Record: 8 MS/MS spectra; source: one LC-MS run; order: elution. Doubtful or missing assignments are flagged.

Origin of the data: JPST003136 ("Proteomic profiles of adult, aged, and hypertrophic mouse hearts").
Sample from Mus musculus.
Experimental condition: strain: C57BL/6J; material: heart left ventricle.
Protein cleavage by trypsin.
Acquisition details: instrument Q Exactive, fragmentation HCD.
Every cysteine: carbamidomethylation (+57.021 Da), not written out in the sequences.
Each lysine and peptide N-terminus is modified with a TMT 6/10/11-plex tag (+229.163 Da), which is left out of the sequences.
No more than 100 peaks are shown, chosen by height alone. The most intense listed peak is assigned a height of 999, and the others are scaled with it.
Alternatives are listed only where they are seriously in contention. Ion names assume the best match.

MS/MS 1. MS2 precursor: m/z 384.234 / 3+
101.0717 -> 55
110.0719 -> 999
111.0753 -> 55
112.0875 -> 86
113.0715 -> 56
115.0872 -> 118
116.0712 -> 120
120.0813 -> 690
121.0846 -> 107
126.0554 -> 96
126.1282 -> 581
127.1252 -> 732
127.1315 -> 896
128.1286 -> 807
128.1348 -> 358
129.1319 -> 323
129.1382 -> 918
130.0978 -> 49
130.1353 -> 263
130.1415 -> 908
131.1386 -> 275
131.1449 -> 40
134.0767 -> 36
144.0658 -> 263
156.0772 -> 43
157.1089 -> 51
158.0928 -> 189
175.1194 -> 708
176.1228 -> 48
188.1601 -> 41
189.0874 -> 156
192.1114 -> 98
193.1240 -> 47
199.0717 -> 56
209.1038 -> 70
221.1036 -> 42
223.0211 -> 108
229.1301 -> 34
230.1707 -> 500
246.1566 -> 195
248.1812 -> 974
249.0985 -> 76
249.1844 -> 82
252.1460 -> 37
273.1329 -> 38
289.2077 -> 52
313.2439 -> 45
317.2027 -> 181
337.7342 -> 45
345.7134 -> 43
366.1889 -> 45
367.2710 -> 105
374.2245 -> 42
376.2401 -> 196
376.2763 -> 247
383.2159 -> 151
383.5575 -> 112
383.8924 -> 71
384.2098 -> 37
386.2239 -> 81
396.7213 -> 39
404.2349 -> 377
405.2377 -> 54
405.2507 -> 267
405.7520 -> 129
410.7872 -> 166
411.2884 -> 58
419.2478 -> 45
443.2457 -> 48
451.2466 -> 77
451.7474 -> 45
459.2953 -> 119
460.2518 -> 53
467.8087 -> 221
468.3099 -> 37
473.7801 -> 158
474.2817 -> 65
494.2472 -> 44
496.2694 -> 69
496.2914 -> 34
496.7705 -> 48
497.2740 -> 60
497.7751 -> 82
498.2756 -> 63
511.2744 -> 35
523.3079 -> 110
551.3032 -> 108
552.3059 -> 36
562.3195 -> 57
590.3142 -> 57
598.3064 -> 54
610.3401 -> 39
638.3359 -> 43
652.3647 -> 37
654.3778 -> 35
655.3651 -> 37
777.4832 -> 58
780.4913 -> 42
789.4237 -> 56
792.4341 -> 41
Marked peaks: no assignments
Candidate: none found

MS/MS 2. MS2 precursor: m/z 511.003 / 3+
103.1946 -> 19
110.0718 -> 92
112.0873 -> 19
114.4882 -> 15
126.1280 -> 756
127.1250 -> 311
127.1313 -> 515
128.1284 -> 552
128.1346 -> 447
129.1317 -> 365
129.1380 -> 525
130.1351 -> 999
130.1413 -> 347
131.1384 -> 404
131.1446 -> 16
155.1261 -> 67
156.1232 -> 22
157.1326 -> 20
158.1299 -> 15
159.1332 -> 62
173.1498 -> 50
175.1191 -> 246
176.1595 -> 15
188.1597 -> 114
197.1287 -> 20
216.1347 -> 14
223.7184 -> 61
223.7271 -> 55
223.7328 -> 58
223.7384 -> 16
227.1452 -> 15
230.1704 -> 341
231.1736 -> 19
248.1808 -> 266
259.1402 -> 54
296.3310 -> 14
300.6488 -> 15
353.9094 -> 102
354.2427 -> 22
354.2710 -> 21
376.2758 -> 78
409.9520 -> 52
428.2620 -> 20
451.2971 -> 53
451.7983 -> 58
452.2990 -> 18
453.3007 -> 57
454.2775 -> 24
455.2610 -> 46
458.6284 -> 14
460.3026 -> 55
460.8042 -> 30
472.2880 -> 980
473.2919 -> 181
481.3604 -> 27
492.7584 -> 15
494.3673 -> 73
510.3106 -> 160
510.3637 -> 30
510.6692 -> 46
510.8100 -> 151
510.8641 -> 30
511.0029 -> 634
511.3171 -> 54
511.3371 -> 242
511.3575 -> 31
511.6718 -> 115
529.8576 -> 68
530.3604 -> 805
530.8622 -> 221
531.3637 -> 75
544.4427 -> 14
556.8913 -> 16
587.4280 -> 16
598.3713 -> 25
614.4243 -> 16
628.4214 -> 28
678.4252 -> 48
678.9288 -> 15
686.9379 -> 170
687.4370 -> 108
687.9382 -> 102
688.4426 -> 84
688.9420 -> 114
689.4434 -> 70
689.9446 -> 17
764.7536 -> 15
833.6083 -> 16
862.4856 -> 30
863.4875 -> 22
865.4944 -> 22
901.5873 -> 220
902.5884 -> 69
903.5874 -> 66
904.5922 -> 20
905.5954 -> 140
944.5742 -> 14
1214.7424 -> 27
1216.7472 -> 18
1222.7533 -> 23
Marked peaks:
y1	175.12
y4	472.29
y6	944.57
b1	587.43
b3(2+)	530.36
b5(2+)	628.42
y2-17	259.14
y4-18	454.28
y4-17	455.26
prec(3+)	511.00
internal-PV	197.13
internal-KD	473.29
immonium R-17	112.09
whole tag	230.17
reporter ion	126.13
reporter ion	127.13
reporter ion	127.13
reporter ion	128.13
reporter ion	128.13
reporter ion	129.13
reporter ion	129.14
reporter ion	130.14
reporter ion	130.14
reporter ion	131.14
reporter ion	131.14
whole tag+i	231.17
prec(3+)+i	511.34
prec(3+)+2i	511.67
b3(2+)+i	530.86
b3(2+)+2i	531.36
Candidate: KKDPVTR, uncertain, 55%

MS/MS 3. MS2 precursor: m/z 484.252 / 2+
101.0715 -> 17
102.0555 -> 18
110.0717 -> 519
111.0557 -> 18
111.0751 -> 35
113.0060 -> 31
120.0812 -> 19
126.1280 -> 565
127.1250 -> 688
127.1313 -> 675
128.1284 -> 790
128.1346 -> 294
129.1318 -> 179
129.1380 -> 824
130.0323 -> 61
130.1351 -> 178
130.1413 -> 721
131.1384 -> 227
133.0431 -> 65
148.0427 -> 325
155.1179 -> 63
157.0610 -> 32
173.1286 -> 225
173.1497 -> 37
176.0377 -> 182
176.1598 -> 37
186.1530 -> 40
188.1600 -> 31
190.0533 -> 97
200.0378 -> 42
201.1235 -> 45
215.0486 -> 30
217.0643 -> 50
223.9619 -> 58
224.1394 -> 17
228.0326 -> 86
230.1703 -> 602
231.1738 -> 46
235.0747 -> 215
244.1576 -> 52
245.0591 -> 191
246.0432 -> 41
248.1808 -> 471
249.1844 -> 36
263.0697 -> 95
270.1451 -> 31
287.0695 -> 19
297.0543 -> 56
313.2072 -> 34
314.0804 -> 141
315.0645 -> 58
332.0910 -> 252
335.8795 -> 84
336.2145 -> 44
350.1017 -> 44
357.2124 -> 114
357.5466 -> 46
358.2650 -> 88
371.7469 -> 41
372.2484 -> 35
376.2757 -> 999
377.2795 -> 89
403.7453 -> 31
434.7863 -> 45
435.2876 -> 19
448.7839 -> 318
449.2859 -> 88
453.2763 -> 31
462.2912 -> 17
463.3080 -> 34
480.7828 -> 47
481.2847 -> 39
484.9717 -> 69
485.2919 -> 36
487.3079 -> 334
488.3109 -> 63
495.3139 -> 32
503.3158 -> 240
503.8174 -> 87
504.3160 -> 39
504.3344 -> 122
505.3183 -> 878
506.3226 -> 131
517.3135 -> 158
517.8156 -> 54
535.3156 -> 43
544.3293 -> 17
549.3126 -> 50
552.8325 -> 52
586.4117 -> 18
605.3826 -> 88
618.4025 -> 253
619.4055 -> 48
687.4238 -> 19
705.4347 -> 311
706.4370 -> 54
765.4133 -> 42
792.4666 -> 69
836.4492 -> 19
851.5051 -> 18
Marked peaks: no assignments
Candidate: not identified

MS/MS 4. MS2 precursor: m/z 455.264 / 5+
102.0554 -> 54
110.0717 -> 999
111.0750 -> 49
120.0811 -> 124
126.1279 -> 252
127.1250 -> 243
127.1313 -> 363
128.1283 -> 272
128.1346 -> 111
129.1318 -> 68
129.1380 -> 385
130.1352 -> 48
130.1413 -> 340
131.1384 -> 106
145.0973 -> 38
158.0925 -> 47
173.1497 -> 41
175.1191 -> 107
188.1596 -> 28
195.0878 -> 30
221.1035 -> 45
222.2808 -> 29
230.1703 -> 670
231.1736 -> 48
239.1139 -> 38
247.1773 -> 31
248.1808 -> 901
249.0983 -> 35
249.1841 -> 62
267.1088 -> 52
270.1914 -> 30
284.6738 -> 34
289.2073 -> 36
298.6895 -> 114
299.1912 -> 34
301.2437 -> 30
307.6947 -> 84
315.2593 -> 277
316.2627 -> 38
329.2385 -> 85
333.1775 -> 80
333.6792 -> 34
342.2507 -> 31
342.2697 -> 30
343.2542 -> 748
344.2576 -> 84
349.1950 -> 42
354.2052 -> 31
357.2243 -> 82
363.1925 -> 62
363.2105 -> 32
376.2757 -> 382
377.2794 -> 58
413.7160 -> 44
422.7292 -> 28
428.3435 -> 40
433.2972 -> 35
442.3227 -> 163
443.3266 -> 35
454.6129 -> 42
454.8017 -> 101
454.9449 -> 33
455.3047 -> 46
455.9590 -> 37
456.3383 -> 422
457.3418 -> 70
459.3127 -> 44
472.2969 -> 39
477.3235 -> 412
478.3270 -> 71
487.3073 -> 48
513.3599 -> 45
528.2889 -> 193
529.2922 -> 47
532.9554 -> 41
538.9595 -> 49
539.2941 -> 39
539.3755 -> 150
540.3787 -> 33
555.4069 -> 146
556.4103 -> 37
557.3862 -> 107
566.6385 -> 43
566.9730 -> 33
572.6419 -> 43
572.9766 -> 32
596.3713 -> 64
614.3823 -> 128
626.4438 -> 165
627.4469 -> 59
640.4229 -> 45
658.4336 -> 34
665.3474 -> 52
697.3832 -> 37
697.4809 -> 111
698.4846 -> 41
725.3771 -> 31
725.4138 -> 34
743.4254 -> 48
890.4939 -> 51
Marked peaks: no assignments
Candidate: no reliable match

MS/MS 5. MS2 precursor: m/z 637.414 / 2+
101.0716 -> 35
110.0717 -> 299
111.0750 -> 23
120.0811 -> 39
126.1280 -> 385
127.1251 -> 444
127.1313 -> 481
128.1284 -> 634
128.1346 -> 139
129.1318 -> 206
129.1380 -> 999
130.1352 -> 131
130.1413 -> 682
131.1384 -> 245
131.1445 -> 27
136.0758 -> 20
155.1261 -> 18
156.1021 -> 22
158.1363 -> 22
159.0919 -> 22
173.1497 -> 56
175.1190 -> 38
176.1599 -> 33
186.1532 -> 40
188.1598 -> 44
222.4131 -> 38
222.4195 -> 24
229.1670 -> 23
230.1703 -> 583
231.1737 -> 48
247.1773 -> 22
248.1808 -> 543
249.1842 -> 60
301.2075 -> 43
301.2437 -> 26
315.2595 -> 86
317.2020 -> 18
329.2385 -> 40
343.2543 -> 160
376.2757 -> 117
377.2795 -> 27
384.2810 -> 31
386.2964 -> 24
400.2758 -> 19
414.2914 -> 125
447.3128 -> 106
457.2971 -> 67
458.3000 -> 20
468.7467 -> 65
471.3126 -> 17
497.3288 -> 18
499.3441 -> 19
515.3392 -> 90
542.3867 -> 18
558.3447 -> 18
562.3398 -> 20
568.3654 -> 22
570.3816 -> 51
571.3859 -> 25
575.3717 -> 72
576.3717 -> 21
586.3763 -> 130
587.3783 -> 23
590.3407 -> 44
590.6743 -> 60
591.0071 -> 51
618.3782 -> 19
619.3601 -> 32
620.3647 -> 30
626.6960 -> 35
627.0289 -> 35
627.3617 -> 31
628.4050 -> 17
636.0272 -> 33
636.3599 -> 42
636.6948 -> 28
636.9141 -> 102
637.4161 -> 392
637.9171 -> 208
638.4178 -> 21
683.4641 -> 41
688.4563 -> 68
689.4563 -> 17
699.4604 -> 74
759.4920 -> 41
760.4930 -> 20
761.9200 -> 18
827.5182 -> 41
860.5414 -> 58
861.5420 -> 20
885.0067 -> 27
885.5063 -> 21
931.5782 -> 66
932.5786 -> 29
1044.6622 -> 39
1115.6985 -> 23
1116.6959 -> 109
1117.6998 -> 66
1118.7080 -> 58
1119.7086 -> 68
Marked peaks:
y1	376.28
y2	447.31
y3	575.37
y4	688.46
y5	759.49
y6	860.54
y7	931.58
b1	343.25
b2	414.29
b3	515.34
b4	586.38
b5	699.46
b6	827.52
y3-17	558.34
b3-18	497.33
b4-18	568.37
a1	315.26
a2	386.30
prec-18(2+)	628.41
prec(2+)	637.42
immonium Q	101.07
whole tag	230.17
reporter ion	126.13
reporter ion	127.13
reporter ion	127.13
reporter ion	128.13
reporter ion	128.13
reporter ion	129.13
reporter ion	129.14
reporter ion	130.14
reporter ion	130.14
reporter ion	131.14
reporter ion	131.14
whole tag+i	231.17
y1+i	377.28
y3+i	576.37
b4+i	587.38
prec(2+)+i	637.92
prec(2+)+2i	638.42
y4+i	689.46
y5+i	760.49
y6+i	861.54
y7+i	932.58
Candidate: LATALQAK, uncertain, 50%; LTAALQAK, outside chance, 25%

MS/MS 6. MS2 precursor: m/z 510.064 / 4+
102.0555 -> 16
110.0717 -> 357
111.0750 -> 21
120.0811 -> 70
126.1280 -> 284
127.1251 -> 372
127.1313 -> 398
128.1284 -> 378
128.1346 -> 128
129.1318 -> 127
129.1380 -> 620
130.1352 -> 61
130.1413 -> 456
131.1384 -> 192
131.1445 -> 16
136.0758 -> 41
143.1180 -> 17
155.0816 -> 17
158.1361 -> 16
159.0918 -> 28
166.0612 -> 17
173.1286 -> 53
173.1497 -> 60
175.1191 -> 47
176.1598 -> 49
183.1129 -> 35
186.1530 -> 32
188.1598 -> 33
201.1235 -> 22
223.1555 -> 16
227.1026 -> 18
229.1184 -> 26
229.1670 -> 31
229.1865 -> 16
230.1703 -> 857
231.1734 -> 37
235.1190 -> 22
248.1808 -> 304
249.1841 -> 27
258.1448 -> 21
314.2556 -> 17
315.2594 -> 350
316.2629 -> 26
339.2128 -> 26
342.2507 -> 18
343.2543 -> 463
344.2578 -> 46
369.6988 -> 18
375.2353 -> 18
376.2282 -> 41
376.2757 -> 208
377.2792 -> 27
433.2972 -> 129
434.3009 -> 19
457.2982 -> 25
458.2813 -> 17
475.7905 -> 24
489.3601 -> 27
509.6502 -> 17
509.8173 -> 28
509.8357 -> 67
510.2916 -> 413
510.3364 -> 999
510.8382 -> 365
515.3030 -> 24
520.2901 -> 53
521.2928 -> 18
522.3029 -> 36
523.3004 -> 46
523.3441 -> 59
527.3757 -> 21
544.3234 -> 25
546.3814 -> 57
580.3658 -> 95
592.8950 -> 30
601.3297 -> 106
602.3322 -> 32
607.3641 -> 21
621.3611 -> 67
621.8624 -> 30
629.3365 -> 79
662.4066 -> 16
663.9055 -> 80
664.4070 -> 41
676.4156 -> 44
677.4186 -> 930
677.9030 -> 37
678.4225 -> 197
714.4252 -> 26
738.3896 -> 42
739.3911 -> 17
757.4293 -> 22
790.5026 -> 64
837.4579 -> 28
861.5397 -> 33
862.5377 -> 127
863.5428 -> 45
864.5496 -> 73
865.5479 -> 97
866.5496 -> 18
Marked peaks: no assignments
Candidate: no peptide assigned

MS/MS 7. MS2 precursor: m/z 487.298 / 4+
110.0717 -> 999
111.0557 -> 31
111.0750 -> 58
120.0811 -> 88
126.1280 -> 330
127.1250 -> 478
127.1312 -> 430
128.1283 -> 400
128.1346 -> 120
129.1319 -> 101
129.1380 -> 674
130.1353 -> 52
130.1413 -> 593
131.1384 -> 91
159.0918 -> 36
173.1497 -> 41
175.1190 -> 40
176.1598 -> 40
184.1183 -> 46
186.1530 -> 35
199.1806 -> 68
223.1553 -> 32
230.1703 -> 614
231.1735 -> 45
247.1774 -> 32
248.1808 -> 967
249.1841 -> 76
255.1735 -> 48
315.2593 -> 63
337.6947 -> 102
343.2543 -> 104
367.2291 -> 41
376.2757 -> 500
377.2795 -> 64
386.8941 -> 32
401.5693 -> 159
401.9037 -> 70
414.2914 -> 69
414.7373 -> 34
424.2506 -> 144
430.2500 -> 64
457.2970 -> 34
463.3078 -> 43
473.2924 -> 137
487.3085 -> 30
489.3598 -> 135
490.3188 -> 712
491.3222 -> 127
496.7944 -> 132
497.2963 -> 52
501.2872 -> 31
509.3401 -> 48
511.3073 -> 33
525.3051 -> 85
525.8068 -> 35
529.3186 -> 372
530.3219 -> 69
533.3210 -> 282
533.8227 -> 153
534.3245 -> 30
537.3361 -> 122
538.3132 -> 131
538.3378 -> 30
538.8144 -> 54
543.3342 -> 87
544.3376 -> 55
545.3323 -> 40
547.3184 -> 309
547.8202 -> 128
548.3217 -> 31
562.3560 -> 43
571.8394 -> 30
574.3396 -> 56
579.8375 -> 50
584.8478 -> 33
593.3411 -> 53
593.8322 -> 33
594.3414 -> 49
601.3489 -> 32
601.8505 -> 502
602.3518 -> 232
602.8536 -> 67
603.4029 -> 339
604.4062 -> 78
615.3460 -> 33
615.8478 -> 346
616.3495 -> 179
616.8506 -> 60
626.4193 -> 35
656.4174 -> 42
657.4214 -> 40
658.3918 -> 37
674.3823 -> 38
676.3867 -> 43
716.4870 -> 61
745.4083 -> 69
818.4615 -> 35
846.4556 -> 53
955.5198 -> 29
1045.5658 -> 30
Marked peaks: no assignments
Candidate: unknown

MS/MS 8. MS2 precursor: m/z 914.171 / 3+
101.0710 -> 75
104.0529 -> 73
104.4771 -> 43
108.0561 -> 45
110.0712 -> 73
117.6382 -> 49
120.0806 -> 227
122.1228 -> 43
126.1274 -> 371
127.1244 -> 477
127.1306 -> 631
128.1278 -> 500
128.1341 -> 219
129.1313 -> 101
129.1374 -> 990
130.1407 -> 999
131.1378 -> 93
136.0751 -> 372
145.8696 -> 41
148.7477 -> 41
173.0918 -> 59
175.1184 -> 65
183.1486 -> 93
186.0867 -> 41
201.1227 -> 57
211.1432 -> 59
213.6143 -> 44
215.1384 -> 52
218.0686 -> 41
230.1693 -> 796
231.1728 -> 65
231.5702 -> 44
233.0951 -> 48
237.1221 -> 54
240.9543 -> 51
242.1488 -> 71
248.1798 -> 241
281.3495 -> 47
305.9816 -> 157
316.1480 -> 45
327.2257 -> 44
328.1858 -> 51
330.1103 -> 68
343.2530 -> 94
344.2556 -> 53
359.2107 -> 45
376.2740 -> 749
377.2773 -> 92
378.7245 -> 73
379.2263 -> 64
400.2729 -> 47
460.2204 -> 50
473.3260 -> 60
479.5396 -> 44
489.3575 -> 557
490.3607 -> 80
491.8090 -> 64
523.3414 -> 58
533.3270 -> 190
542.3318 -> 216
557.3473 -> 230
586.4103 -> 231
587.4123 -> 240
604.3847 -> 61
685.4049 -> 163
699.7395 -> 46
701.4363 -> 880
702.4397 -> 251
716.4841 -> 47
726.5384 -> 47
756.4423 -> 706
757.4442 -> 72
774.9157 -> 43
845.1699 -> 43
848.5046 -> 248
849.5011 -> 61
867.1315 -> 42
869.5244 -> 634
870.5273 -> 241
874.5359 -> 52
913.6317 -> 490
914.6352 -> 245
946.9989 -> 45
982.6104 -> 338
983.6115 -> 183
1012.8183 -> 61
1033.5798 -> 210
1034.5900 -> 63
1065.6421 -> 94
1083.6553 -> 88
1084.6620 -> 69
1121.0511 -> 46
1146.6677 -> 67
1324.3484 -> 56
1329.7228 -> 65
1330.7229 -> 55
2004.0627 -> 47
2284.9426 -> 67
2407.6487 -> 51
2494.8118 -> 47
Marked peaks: no assignments
Candidate: none found